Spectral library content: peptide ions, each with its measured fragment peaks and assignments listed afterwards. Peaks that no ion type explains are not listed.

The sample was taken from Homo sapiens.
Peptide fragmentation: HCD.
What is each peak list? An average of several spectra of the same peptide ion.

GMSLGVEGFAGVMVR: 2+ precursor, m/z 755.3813
173.13;18 <int(SL-CO)>
175.12;30 <y1>
189.07;28 <b2>
201.12;100 <int(SL)>
229.12;28 <int(VE)>
258.09;33 <b3-H2O>
276.10;38 <b3>
561.32;22 <y5>
632.34;24 <y6>
836.44;69 <y8>
965.49;96 <y9>
1064.55;25 <y10>
1121.57;92 <y11>
1234.65;17 <y12>
Chance of being right: 99%

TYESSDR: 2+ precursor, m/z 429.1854
60.05;6 <imm(S)>
74.06;8 <a1>
84.04;7 <imm(E-H2O)>
102.06;5 <imm(E)>
112.09;3 <imm(R-NH3)>
136.08;23 <imm(Y)>
158.09;2 <y1-NH3>
175.12;23 <y1>
237.12;100 <a2>
265.12;10 <b2>
273.12;3 <y2-NH3>
293.11;2 <int(YE)>
377.18;3 <y3>
464.21;24 <y4>
465.21;3 <y4 isotope>
575.24;13 <y5-H2O>
593.25;40 <y5>
756.32;2 <y6>
Chance of being right: 99%

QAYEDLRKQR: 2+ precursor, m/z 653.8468
136.08;82 <imm(Y)>
172.11;6 <a2>
175.12;25 <y1>
183.08;62 <b2-NH3>
200.10;100 <b2>
201.12;15 <int(DL-CO)>
229.12;5 <int(DL)>
245.08;3 <int(ED)>
257.16;8 <int(KQ)>
265.12;15 <int(YE-CO)>
275.10;5 <int(YE-H2O)>
293.11;12 <int(YE)>
358.16;2 <int(EDL)>
363.17;4 <b3>
408.14;14 <int(YED)>
554.30;3 <y8^2>
587.39;27 <y4>
700.47;16 <y5>
815.50;28 <y6>
944.54;22 <y7>
1107.60;41 <y8>
Chance of being right: 98%

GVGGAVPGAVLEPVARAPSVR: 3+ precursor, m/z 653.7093
129.10;7 <a2>
155.08;1 <int(PG)>
157.10;2 <b2>
175.12;4 <y1>
186.09;2 <int(GGA)>
214.12;1 <b3>
226.12;3 <int(PGA)>
257.16;2 <y2-NH3>
285.16;2 <int(VGGA)>
314.18;7 <a5>
325.19;4 <int(GAVP)>
342.18;10 <b5>
413.25;8 <a6>
423.24;3 <b6-H2O>
441.25;4 <b6>
476.79;4 <y9^2>
567.32;2 <int(PGAVLE)>
597.85;2 <y11^2>
647.39;2 <y12^2>
647.89;2 <y12^2 isotope>
682.91;1 <y13^2>
683.41;1 <y13^2 isotope>
711.42;5 <y14^2>
711.92;5 <y14^2 isotope>
751.43;3 <b17^2>
759.94;86 <y15^2>
760.44;100 <y15^2 isotope>
809.48;7 <y16^2>
809.98;9 <y16^2 isotope>
845.00;2 <y17^2>
845.50;3 <y17^2 isotope>
873.51;2 <y18^2>
874.01;3 <y18^2 isotope>
902.02;10 <y19^2>
902.52;15 <y19^2 isotope>
935.54;4 <y9-NH3>
952.57;2 <y9>
1177.67;1 <y11-NH3>
Chance of being right: 99%

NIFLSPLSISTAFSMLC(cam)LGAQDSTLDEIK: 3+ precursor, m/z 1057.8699
120.08;48 <imm(F)>
130.09;18 <y1-NH3>
133.04;12 <imm(C(cam))>
147.11;22 <y1>
200.14;93 <a2>
228.13;100 <b2>
229.12;18 <int(LD)>
246.13;18 <int(LC(cam)-CO)>
260.20;21 <y2>
261.16;13 <int(IF)>
274.12;15 <int(LC(cam))>
331.14;16 <int(C(cam)LG)>
371.23;18 <y3-H2O>
375.20;59 <b3>
488.29;19 <b4>
498.30;36 <int(PLSIS)>
504.27;36 <y4>
575.32;26 <b5>
672.37;13 <b6>
718.40;16 <y6>
785.46;15 <b7>
805.43;31 <y7>
872.49;14 <b8>
920.45;31 <y8>
1048.52;24 <y9>
1119.56;28 <y10>
1176.58;96 <y11>
1289.65;25 <y12>
1449.70;31 <y13>
Chance of being right: 99%